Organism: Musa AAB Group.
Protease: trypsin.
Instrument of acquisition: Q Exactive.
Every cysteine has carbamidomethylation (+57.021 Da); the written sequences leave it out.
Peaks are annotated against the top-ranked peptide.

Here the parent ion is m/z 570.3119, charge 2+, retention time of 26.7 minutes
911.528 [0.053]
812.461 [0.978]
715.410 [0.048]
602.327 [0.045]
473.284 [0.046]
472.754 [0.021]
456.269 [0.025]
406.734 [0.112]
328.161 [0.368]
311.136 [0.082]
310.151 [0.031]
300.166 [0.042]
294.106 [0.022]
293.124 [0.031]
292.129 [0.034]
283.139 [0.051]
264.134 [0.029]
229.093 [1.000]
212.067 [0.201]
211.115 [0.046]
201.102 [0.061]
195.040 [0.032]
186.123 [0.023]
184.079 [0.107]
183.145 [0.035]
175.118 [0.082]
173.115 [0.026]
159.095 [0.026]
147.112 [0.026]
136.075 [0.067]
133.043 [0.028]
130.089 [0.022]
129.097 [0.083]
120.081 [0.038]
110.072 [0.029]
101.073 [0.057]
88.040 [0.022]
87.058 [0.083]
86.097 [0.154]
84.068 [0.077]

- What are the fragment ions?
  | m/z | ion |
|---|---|
| 175.12 | y1 +R |
| 473.28 | y4 +QAV |
| 602.33 | y5 +E |
| 715.41 | y6 +L |
| 812.46 | y7 +P |
| 406.73 | y7^2+ |
| 911.53 | y8 +V |
| 456.27 | y8^2+ |
| 229.09 | b2 +NN |
| 328.16 | b3 +V |
| 212.07 | b2-NH3 |
| 310.15 | b3-H2O |
| 311.14 | b3-NH3 |
| 300.17 | a3 |
| 86.10 | imm(L/I) |

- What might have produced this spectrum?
    NNVPLEQAVR, 99%

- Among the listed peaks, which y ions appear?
  y1, y4, y5, y6, y7 and y8.

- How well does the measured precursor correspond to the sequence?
  We calculate m/z 570.3120, so the error is -0.2 ppm.

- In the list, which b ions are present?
  b2 and b3.

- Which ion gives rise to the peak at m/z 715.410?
  Peak at m/z 715.410, assigned y6: the last 6 residues (LEQAVR), charge 1+.